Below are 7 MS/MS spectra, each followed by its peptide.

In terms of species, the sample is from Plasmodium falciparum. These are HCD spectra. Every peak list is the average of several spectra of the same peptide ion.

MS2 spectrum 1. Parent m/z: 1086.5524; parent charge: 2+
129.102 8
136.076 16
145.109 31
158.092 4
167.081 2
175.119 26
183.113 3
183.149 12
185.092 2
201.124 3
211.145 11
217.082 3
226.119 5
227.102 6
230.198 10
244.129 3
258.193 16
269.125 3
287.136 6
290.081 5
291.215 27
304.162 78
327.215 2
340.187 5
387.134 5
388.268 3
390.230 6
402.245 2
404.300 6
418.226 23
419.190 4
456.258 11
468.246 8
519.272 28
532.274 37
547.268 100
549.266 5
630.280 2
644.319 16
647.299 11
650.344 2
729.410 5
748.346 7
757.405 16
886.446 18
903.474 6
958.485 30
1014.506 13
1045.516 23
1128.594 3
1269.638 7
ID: (+144.10)-IC(+57.02)EPLEQLSPITDLDER
How sure: 99%
PTMs: an iTRAQ 4-plex tag on the N-terminus and carbamidomethylation on C2 | Elemental formula: C90[13C]3H154N23[15N]O33S | Calculated monoisotopic mass: 2171.0902 Da | Matched intensity: 85% | Order taken from the database: P10-I11
Explained peaks:
- 547.27: b3
- 304.16: y2
- 532.27: y4
- 145.11: tag ion
- 958.49: y8
- 519.27: a3
- 175.12: y1
- 1045.52: y9
- 418.23: b2
- 886.45: b6
- 757.41: b5
- 258.19: b1
- 644.32: b4
- 1014.51: b7
- 183.15: int PL-CO
- 211.15: int PL
- 647.30: y5
- 230.20: a1
- 468.25: int PLEQ
- 748.35: y6
- 1269.64: y11-NH3
- 390.23: a2
- 287.14: y2-NH3
- 227.10: int EP
- 729.41: a5
- 290.08: int C(+57.02)E
- 387.13: int C(+57.02)EP
- 340.19: int EPL
- 419.19: y3
- 158.09: y1-NH3
- 183.11: int LS-H2O
- 217.08: int TD
- 201.12: int LS
- 185.09: int SP
- 167.08: int SP-H2O

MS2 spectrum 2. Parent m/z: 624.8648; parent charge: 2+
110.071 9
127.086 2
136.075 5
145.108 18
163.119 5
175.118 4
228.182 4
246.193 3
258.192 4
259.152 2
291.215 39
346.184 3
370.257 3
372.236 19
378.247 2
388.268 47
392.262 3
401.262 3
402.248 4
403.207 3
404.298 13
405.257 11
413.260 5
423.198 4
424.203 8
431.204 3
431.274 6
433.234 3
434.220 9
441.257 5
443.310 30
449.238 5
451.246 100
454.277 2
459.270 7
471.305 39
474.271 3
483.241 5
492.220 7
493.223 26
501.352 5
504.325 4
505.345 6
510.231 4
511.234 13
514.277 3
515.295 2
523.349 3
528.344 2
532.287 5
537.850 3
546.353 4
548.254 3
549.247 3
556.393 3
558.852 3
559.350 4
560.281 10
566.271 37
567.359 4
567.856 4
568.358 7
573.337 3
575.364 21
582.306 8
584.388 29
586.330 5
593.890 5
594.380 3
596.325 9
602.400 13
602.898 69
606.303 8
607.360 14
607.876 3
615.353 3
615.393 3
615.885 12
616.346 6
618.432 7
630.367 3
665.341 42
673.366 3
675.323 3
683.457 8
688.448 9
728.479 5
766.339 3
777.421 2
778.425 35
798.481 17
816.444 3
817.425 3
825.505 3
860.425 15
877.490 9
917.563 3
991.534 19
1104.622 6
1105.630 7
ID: (+144.10)-INVLVDC(+57.02)K(+144.10)
How sure: 99%
PTMs: an iTRAQ 4-plex tag on the N-terminus, carbamidomethylation on C7 and an iTRAQ 4-plex tag on K8 | Elemental formula: C49[13C]6H97N13[15N]2O15S | Calculated monoisotopic mass: 1247.7151 Da | Matched intensity: 47% | Order taken from the database: none
Explained peaks:
- 451.25: y2
- 665.34: y4
- 471.31: b3
- 291.22: y1
- 566.27: y3
- 778.43: y5
- 443.31: a3
- 584.39: b4
- 372.24: b2
- 991.53: y7
- 145.11: tag ion
- 798.48: b6
- 434.22: y2-NH3
- 877.49: y6
- 683.46: b5
- 616.35: parent-NH3(2+)
- 258.19: b1
- 567.36: b4-NH3
- 433.23: y2-H2O
- 556.39: a4
- 549.25: y3-NH3
- 548.25: y3-H2O
- 454.28: b3-NH3

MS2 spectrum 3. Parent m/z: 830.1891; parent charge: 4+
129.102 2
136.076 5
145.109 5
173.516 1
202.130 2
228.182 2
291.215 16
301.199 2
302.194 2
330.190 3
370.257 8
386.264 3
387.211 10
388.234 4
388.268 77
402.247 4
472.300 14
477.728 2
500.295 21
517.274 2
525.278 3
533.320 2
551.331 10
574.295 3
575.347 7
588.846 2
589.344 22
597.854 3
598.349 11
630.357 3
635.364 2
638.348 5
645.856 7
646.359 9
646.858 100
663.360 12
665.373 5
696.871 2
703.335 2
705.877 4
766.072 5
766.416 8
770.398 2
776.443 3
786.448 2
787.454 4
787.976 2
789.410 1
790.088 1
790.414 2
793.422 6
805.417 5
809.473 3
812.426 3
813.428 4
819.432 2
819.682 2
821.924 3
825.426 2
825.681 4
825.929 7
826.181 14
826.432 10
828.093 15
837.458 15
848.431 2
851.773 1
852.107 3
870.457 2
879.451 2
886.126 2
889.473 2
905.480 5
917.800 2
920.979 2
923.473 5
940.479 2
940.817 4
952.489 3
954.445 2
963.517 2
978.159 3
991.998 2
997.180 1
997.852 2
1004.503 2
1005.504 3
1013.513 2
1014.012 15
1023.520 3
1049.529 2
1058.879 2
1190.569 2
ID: (+144.10)-GQGIYIEK(+144.10)NGETSIEK(+144.10)DADATNYPK(+144.10)
How sure: 99%
PTMs: an iTRAQ 4-plex tag on the N-terminus, an iTRAQ 4-plex tag on K8, an iTRAQ 4-plex tag on K16 and an iTRAQ 4-plex tag on K25 | Elemental formula: C134[13C]12H233N35[15N]4O48 | Calculated monoisotopic mass: 3316.7274 Da | Matched intensity: 55% | Order taken from the database: G10-E11, S13-I14, K16-D17
Explained peaks:
- 388.27: y2
- 589.34: b8(2+)
- 500.30: b4
- 291.22: y1
- 1014.01: y16(2+)
- 837.46: y6
- 826.18: parent-NH3(4+) M+1
- 472.30: a4
- 663.36: b5
- 387.21: b3
- 551.33: y3
- 826.43: parent-NH3(4+) M+2
- 766.42: y5
- 370.26: y2-H2O
- 825.93: parent-NH3(4+)
- 665.37: y4
- 145.11: tag ion
- 136.08: imm(Y)
- 905.48: b7
- 388.23: int K(+144.10)D
- 402.25: int EK(+144.10)
- 705.88: y10(2+)
- 825.68: parent-H2O(4+)
- 630.36: int IEK(+144.10)D
- 952.49: y7
- 1023.52: y8
- 330.19: b2
- 1005.50: y8-H2O
- 574.30: int K(+144.10)DAD
- 776.44: b6
- 517.27: int EK(+144.10)D
- 635.36: a5
- 533.32: y3-H2O
- 920.98: y14(2+)
- 302.19: a2
- 696.87: y10-H2O(2+)
- 770.40: y11(2+)
- 870.46: y13(2+)
- 202.13: b1

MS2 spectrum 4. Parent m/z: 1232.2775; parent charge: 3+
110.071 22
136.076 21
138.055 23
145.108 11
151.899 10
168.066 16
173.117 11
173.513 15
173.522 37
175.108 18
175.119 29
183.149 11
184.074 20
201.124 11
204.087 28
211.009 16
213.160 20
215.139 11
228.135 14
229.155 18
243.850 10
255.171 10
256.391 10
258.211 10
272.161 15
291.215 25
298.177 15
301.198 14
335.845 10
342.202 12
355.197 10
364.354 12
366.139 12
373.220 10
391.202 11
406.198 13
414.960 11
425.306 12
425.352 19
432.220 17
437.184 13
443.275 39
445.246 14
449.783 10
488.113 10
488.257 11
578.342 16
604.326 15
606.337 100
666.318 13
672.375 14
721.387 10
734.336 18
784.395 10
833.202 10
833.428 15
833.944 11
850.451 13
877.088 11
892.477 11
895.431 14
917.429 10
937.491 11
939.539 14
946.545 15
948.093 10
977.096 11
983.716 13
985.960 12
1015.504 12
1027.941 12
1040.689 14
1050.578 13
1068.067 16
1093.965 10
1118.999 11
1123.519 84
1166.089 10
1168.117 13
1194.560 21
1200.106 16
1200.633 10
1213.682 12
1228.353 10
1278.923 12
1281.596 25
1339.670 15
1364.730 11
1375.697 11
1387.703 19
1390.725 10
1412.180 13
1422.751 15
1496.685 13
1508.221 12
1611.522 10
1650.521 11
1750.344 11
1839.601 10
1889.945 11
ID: (+144.10)-GQLYPFSLSSDVQVATFTLTNSAPMTQSFQER
How sure: 90%
PTMs: an iTRAQ 4-plex tag on the N-terminus | Elemental formula: C161[13C]3H252N41[15N]O53S | Calculated monoisotopic mass: 3693.8107 Da | Matched intensity: 33% | Order taken from the database: G1-L3, P5-F6, S9-D11, V12-V14, A15-L19, T20-N21, P24-M25, T26-Q27, S28-F29, Q30-E31
Explained peaks:
- 606.34: b4
- 1123.52: y9
- 443.28: b3
- 175.12: y1
- 1281.60: y11
- 1194.56: y10
- 136.08: imm(Y)
- 432.22: y3
- 578.34: a4
- 1339.67: b11
- 833.43: b6-NH3
- 272.16: int VAT
- 895.43: y7
- 445.25: int PFSL
- 850.45: b6
- 666.32: y5
- 1050.58: b8
- 1496.69: y13
- 1015.50: y18(2+)
- 145.11: tag ion
- 937.49: b7

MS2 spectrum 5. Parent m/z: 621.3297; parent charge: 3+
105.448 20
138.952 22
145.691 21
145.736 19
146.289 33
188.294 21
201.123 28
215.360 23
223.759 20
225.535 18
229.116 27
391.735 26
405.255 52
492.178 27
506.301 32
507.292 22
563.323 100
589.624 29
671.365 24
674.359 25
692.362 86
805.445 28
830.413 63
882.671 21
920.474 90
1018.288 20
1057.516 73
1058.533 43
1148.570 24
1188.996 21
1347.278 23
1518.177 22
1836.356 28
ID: (+144.10)-LDIDNNIDIEGTNK(+144.10)
How sure: 90%
PTMs: an iTRAQ 4-plex tag on the N-terminus and an iTRAQ 4-plex tag on K14 | Elemental formula: C73[13C]6H132N20[15N]2O29 | Calculated monoisotopic mass: 1860.9673 Da | Matched intensity: 52% | Order taken from the database: L1-I7, N13-K14
Explained peaks:
- 563.32: y4
- 920.47: y7
- 692.36: y5
- 1057.52: b8
- 405.26: y2
- 1058.53: b8 M+1
- 506.30: y3
- 805.45: y6
- 201.12: int DI-CO
- 229.12: int DI
- 674.36: y5-H2O

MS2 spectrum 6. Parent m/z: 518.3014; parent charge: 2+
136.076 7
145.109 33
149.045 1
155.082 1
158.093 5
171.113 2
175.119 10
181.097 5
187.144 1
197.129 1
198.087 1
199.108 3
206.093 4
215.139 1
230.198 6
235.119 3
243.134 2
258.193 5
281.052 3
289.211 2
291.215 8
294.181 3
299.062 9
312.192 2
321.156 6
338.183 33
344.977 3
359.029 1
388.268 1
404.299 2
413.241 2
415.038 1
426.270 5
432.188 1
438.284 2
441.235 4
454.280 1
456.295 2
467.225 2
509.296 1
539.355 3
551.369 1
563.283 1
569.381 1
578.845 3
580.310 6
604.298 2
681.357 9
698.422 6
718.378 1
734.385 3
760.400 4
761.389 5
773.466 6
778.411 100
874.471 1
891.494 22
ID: (+144.10)-LPTLEYR
How sure: 99%
PTMs: an iTRAQ 4-plex tag on the N-terminus | Elemental formula: C45[13C]3H78N11[15N]O13 | Calculated monoisotopic mass: 1034.5882 Da | Matched intensity: 76% | Order taken from the database: none
Explained peaks:
- 778.41: y6
- 145.11: tag ion
- 338.18: y2
- 175.12: y1
- 681.36: y5
- 136.08: imm(Y)
- 698.42: b5
- 230.20: a1
- 580.31: y4
- 321.16: y2-NH3
- 258.19: b1
- 181.10: int PT-H2O
- 761.39: y6-NH3
- 158.09: y1-NH3
- 441.24: int PTLE
- 760.40: y6-H2O
- 294.18: int PTL-H2O
- 199.11: int PT
- 438.28: b3-H2O
- 312.19: int PTL
- 467.23: y3
- 171.11: int PT-CO
- 456.30: b3
- 243.13: int LE
- 604.30: int PTLEY
- 215.14: int TL
- 187.14: int TL-CO
- 551.37: b4-H2O
- 569.38: b4
- 509.30: parent-H2O(2+)
- 197.13: int TL-H2O
- 563.28: y4-NH3

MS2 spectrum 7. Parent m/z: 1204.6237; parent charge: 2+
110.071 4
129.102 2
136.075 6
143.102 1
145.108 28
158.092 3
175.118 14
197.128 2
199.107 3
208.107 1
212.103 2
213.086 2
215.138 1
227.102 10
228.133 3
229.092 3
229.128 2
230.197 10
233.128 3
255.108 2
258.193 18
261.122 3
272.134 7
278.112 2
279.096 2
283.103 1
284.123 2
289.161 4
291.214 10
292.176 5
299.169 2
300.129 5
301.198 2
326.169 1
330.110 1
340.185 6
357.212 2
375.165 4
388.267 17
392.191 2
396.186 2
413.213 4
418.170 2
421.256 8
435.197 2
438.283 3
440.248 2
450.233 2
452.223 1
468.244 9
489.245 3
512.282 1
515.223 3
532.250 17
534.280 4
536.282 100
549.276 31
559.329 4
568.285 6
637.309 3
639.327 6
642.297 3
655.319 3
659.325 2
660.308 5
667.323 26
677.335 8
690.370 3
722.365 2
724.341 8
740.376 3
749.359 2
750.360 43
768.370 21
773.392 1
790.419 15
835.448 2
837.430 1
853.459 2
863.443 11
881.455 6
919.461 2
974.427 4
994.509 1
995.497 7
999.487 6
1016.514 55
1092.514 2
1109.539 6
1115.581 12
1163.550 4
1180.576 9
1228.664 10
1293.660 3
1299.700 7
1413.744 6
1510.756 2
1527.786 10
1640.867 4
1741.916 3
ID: (+144.10)-IYDMTINNALVPEIQPYNR
How sure: 99%
PTMs: an iTRAQ 4-plex tag on the N-terminus | Elemental formula: C105[13C]3H170N27[15N]O32S | Calculated monoisotopic mass: 2407.2328 Da | Matched intensity: 83% | Order taken from the database: none
Explained peaks:
- 536.28: b3
- 1016.51: y8
- 750.36: b5-H2O
- 549.28: y4
- 145.11: tag ion
- 667.32: b4
- 768.37: b5
- 258.19: b1
- 532.25: y4-NH3
- 790.42: y6
- 175.12: y1
- 1115.58: y9
- 863.44: b6-H2O
- 227.10: int PE
- 230.20: a1
- 1228.66: y10
- 1527.79: y13
- 1180.58: b9
- 468.24: int PEIQ
- 677.34: y5
- 421.26: b2
- 272.13: y2-NH3
- 1299.70: y11
- 995.50: b7
- 999.49: y8-NH3
- 1109.54: b8
- 639.33: a4
- 136.08: imm(Y)
- 340.19: int PEI
- 881.46: b6
- 1413.74: y12
- 300.13: int NNA
- 660.31: y5-NH3
- 1640.87: y14
- 375.17: int PYN
- 413.21: int INNA
- 289.16: y2
- 1163.55: b9-NH3
- 740.38: a5
- 228.13: int IN
- 1293.66: b10
- 233.13: int PY-CO
- 1741.92: y15
- 261.12: int PY
- 229.09: int NN
- 199.11: int PE-CO
- 158.09: y1-NH3
- 1510.76: y13-NH3
- 1092.51: b8-NH3
- 435.20: y3-NH3
- 853.46: a6
- 279.10: int YD
- 278.11: int YN
- 197.13: int VP
- 919.46: y7
- 299.17: int NAL
- 452.22: y3
- 326.17: int VPE
- 215.14: int TI
- 773.39: y6-NH3